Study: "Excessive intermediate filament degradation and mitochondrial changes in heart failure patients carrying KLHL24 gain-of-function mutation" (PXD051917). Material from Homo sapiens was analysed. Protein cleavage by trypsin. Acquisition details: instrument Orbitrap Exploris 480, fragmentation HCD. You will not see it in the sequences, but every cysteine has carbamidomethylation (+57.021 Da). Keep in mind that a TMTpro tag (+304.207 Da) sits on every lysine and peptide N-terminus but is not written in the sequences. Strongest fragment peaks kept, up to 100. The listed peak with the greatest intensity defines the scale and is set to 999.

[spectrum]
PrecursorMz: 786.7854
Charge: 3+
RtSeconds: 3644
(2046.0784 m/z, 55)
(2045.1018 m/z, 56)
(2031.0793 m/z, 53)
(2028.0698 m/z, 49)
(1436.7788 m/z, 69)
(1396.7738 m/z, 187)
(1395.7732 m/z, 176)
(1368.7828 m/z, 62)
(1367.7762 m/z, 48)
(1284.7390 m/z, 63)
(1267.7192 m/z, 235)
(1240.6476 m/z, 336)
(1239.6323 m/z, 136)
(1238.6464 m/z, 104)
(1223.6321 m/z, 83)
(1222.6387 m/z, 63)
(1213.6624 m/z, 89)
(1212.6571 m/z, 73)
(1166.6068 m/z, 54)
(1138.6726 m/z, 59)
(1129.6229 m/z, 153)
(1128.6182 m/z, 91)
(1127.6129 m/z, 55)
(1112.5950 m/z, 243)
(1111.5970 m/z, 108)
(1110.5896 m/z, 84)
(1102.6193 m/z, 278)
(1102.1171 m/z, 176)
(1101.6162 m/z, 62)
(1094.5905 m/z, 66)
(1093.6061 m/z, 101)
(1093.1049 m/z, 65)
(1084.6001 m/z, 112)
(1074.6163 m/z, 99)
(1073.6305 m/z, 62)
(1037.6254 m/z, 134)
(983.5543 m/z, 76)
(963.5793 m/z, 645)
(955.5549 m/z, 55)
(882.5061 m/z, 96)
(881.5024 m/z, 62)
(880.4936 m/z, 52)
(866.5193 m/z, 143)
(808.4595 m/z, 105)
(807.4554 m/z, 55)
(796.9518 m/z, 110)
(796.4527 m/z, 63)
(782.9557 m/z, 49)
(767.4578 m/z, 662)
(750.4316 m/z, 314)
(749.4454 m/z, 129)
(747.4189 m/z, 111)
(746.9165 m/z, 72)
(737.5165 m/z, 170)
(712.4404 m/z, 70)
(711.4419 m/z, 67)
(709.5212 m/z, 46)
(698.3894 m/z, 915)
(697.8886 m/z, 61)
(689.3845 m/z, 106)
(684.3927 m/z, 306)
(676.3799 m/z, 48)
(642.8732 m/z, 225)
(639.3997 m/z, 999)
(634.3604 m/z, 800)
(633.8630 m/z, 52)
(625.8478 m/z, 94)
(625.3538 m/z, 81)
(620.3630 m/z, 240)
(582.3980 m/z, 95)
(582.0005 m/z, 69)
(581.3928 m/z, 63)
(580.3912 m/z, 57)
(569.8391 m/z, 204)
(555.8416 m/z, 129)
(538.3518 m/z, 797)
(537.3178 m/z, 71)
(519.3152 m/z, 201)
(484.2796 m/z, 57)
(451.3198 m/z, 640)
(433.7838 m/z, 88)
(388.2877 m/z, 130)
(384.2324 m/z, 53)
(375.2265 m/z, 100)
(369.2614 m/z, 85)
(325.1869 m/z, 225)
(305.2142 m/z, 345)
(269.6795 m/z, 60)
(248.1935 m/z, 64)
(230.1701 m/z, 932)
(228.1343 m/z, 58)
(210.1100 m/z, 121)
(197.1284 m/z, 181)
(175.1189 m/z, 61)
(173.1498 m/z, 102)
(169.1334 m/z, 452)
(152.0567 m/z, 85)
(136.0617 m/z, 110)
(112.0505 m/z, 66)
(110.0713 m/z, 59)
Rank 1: KEGNTEQPVQTSK
Assignment confidence: 99%
Also possible: none in contention
Formula: C83[13C]21H175N21[15N]6O33
Calculated mass: 2357.3372 Da
Share of listed intensity explained: 60%
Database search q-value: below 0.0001
Protein match: REST corepressor 3 (RCOR3, Q9P2K3)
Residues: 181-193
Fragment assignments: int(PV-CO) 169.1334, int(PV) 197.1284, int(VQ) 228.1343, y2++ 269.6795, tag ion 305.2142, int(QPV) 325.1869, b1++ 369.2614, y4-H2O++ 375.2265, y4++ 384.2324, b2++ 433.7838, y1 451.3198, b4++ 519.3152, y7-H2O++ 537.3178, y2 538.3518, b5++ 569.8391, b6-H2O++ 625.3538, b6-NH3++ 625.8478, b6++ 634.3604, y3 639.3997, b7-H2O++ 689.3845, b7++ 698.3894, a1 709.5212, b1 737.5165, b8++ 746.9165, b8++ isotope 747.4189, y4-H2O 749.4454, y4-NH3 750.4316, y4 767.4578, b9++ 796.4527, b9++ isotope 796.9518, y5 866.5193, y6 963.5793, b4 1037.6254, y7-H2O 1073.6305, y7-NH3 1074.6163, b5 1138.6726, b6 1267.7192, a7 1367.7762, a7 isotope 1368.7828, b7 1395.7732, b7 isotope 1396.7738